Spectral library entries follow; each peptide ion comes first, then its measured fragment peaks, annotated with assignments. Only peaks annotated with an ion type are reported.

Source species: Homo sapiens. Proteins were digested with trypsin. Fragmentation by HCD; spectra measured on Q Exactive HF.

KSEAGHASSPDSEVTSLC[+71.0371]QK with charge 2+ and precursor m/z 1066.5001
258.144 (33) [y2-NH3]
275.171 (23) [y2]
345.179 (22) [b3]
416.216 (35) [b4]
449.219 (78) [y3]
562.301 (27) [y4]
610.296 (50) [b6]
649.333 (46) [y5]
681.333 (57) [b7]
750.380 (49) [y6]
768.361 (35) [b8]
837.379 (23) [b9-H2O]
849.445 (18) [y7]
855.395 (58) [b9]
894.406 (18) [y17 2+]
929.428 (28) [b18 2+]
952.457 (18) [b10]
961.482 (41) [y8-NH3]
993.445 (31) [b19 2+]
1002.463 (44) [y19 2+]
1048.491 (29) [y9-NH3]
1057.496 (100) [prec-H2O 2+]
1137.502 (21) [b12-NH3]
1277.597 (79) [y11]
1283.568 (62) [b13]
1364.634 (40) [y12]
1382.627 (31) [b14]
1451.674 (56) [y13]
1483.663 (26) [b15]
1522.707 (50) [y14]
1659.760 (18) [y15]
1683.795 (34) [b17]
1684.796 (40) [b17 isotope]
1857.825 (18) [b18]
1858.820 (23) [b18 isotope]
Certainty: probable